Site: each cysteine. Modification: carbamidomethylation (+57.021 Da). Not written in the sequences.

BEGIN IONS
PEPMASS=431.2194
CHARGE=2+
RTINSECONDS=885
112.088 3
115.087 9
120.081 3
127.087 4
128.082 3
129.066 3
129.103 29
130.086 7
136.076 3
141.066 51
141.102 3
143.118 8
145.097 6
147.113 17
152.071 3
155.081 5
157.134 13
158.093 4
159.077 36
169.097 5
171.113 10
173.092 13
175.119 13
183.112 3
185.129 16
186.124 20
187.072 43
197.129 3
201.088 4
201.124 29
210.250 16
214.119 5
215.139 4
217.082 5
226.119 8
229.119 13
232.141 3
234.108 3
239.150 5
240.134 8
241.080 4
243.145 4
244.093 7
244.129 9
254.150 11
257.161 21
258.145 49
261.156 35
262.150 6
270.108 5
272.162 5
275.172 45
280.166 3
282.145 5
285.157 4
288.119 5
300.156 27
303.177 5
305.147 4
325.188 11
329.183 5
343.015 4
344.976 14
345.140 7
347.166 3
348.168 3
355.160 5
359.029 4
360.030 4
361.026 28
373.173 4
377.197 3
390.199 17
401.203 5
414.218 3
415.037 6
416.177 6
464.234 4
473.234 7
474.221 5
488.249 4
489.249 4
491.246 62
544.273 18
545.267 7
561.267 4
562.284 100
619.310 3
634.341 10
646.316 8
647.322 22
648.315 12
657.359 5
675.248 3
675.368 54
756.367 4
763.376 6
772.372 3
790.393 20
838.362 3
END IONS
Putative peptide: ADLATDQK, 0.99
Mods: none | Formula: C35H60N10O15 | Theoretical neutral mass: 860.4240 Da | Mass error: +0.3 ppm | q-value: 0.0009 | Protein match: Bystin (BYSL, Q13895) | Location: 391-398 | Organism: Homo sapiens | Observed mass: 860.424 Da
Interpreted peaks: y(1) at 147.113, y(2) at 275.172, y(3) at 390.199, y(4) at 491.246, y(5) at 562.284, y(6) at 675.368, y(7) at 790.393, b(2) at 187.072, b(3) at 300.156, y(1)-18 at 129.103, y(1)-17 at 130.086, y(2)-18 at 257.161, y(2)-17 at 258.145, y(3)-17 at 373.173, y(4)-18 at 473.234, y(4)-17 at 474.221, y(5)-18 at 544.273, y(6)-18 at 657.359, y(6)-18^2 at 329.183, b(3)-18 at 282.145, a(2) at 159.077, a(3) at 272.162, internal AT-28 at 145.097, internal AT-18 at 155.081, internal LA-28 at 157.134, internal AT at 173.092, internal LA at 185.129, internal DL-28 at 201.124, internal TD at 217.082, internal DL at 229.119, internal DQ at 244.093, internal ATD-18 at 270.108, internal ATD at 288.119, internal TDQ at 345.140, internal DLAT at 401.203, internal ATDQ at 416.177

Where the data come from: The biological material was derived from Homo sapiens. Protease: trypsin. The mass spectrometer used was LTQ Orbitrap, with HCD as the fragmentation method.